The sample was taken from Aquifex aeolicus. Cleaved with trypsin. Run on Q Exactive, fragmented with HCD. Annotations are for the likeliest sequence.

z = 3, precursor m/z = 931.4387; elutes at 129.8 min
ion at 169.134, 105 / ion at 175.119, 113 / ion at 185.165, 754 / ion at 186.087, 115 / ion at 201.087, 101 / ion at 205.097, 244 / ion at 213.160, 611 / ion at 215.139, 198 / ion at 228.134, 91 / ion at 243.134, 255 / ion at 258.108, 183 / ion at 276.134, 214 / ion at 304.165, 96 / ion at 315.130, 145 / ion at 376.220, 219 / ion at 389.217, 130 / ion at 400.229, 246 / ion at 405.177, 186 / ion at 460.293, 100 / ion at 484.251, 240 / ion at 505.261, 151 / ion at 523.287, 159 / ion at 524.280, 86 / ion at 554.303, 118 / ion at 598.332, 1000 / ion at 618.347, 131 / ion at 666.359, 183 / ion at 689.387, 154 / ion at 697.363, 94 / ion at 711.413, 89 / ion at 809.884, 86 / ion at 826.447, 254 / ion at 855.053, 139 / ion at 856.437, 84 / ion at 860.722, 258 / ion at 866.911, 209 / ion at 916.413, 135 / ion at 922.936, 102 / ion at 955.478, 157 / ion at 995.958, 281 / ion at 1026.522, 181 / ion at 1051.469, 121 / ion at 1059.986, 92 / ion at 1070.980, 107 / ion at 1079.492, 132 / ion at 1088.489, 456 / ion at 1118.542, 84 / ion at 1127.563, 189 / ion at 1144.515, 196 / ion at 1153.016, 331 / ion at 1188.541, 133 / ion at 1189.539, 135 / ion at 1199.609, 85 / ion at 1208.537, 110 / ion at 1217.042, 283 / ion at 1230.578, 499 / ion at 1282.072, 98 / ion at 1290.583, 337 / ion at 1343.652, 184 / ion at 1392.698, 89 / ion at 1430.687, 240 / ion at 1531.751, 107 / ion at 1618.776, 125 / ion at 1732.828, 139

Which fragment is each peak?
m/z 185.17: a2
m/z 213.16: b2
m/z 1230.58: y11
m/z 1088.49: y20(2+)
m/z 1290.58: y24(2+)
m/z 1153.02: y21(2+)
m/z 1217.04: y23(2+)
m/z 995.96: y18(2+)
m/z 860.72: y24(3+)
m/z 243.13: internal LE
m/z 826.45: y7
m/z 205.10: internal FG
m/z 1430.69: y13
m/z 376.22: y3
m/z 276.13: internal FGA
m/z 866.91: y16(2+)
m/z 215.14: internal LE-CO
m/z 1144.52: b22(2+)
m/z 1127.56: y10
m/z 405.18: internal FGAE
m/z 1343.65: y12
m/z 258.11: internal QE
m/z 1026.52: y9
m/z 955.48: y8
m/z 689.39: y6
m/z 505.26: y4
m/z 315.13: internal EGQ
m/z 1732.83: y16
m/z 1188.54: y22(2+)
m/z 1079.49: b21-NH3(2+)
m/z 618.35: y5
m/z 1618.78: y15
m/z 1051.47: y19-NH3(2+)
m/z 186.09: internal GQ
m/z 1208.54: y23-NH3(2+)
m/z 1531.75: y14
m/z 922.94: y17-NH3(2+)
m/z 201.09: internal AE
m/z 1282.07: y24-NH3(2+)
m/z 304.17: internal VFG
m/z 1059.99: y19(2+)
m/z 809.88: y15(2+)

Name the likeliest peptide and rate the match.
LVFGAEGQEENSTSICTAEHALETQK (secure, 99%)